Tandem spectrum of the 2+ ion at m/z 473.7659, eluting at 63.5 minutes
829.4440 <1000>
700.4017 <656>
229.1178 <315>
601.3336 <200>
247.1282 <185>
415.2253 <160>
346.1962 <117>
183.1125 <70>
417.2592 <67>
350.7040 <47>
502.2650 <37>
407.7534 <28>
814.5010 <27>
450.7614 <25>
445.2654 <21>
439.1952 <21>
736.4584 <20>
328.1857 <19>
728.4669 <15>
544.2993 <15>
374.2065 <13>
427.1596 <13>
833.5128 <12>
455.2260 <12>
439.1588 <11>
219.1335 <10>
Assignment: LPYQVVEV
Posterior probability: 0.99
Mods: none
Calculated monoisotopic mass: 945.5171 Da
Precursor mass error: +0.1 ppm
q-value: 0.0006
Species: Homo sapiens
Precursor neutral mass: 945.517 Da
Stretches of unproven order: L1-Y3
Explained peaks:
229.1178 y2-H2O
247.1282 y2
328.1857 y3-H2O
346.1962 y3
374.2065 b3
445.2654 y4
502.2650 b4
601.3336 b5
700.4017 b6
829.4440 b7

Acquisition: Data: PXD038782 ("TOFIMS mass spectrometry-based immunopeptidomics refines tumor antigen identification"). The sample was sourced from Homo sapiens. Recorded for this sample: extract: HLA ligand immunoaffinity purification; method: Orbitrap Fusion Lumos DDA. Measurement was carried out with no protease digestion. How were the ions fragmented? By CID.